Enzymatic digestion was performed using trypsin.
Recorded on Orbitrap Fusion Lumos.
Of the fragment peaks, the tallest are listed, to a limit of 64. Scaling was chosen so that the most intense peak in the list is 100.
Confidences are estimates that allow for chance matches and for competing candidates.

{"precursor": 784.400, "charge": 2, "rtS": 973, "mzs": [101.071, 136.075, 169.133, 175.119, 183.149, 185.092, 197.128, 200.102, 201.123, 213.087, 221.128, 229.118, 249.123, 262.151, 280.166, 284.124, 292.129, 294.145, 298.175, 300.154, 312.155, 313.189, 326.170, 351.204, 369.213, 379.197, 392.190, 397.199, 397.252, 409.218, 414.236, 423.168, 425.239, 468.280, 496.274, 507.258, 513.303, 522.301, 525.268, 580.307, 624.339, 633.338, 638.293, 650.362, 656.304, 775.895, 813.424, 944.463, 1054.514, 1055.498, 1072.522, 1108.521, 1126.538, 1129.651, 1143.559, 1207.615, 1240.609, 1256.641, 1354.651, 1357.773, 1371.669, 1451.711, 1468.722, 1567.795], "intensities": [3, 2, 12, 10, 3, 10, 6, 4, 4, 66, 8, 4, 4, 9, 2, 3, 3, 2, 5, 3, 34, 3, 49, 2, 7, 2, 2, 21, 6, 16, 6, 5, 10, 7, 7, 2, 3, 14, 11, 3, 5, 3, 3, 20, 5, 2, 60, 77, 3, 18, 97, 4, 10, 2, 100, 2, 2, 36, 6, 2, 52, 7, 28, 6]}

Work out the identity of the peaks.
- 175.119: y(1)
- 262.151: y(2)
- 409.218: y(3)
- 522.301: y(4)
- 650.362: y(5)
- 813.424: y(6)
- 944.463: y(7)
- 1072.522: y(8)
- 1143.559: y(9)
- 1256.641: y(10)
- 1371.669: y(11)
- 1468.722: y(12)
- 197.128: b(2)
- 312.155: b(3)
- 425.239: b(4)
- 496.274: b(5)
- 624.339: b(6)
- 392.190: y(3)-NH3
- 633.338: y(5)-NH3
- 1054.514: y(8)-H2O
- 1055.498: y(8)-NH3
- 1126.538: y(9)-NH3
- 1354.651: y(11)-NH3
- 294.145: b(3)-H2O
- 169.133: a(2)
- 468.280: a(5)
- 1567.795: p
- 185.092: int(PD-CO)
- 200.102: int(AQ)
- 201.123: int(DL-CO)
- 213.087: int(PD)
- 229.118: int(DL)
- 292.129: int(YQ)
- 300.154: int(DLA)
- 313.189: int(LAQ)
- 326.170: int(PDL)
- 423.168: int(QMY)
- 525.268: int(PDLAQ)
- 656.304: int(PDLAQM)
- 101.071: Q immonium
- 136.075: Y immonium

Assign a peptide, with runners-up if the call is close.
VPDLAQMYQLFSR (99%)

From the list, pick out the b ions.
b2, b3, b4, b5 and b6.

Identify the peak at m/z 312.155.
m/z 312.155 represents b(3), namely the first 3 residues (VPD), charge 1+.

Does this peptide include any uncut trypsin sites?
No, none.